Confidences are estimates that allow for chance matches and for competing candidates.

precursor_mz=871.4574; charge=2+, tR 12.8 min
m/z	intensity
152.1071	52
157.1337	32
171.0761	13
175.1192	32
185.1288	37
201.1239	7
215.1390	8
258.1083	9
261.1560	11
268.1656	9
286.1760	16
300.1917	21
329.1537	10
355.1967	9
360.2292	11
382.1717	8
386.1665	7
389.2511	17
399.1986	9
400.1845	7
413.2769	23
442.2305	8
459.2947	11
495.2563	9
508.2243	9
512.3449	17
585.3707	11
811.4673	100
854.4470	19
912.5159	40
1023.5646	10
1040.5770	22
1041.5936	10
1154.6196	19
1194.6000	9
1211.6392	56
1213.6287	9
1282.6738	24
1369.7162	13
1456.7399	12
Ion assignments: 175.1192 y1 | 389.2511 y3 | 585.3707 y4 | 811.4673 y6 | 912.5159 y7 | 1040.5770 y8 | 1154.6196 y9 | 1211.6392 y10 | 1282.6738 y11 | 1369.7162 y12 | 1456.7399 y13 | 185.1288 b2 | 286.1760 b3 | 268.1656 b3-H2O | 355.1967 b4-H2O | 442.2305 b5-H2O | 157.1337 a2 | 215.1390 int(IT)
Suggested sequence: AITSSAGNQTPEK(cr)TLR
Reliability: confident
Mods: crotonylation on K13 | Molecular formula: C73H124N22O27 | Calculated monoisotopic mass: 1740.9006 Da | Mass error: -0.2 ppm | Matched intensity: 61% | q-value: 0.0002 | Residues whose order the peaks leave open: A1-I2, P11-E12, T14-L15

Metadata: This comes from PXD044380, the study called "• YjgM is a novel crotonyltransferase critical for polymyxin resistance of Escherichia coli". The material is from Escherichia coli. Whole-cell protein digested with trypsin; crotonyl-lysine peptides enriched with anti-crotonyl resin; nanoLC on a 15 cm C18 column with a 40 min gradient; NSI Q Exactive Plus MS/MS. Conditions of this sample: material: whole-cell protein; genotype: wild type; extract: crotonyl-lysine peptide enrichment. Proteins were proteolysed with trypsin. Fragmentation method: HCD.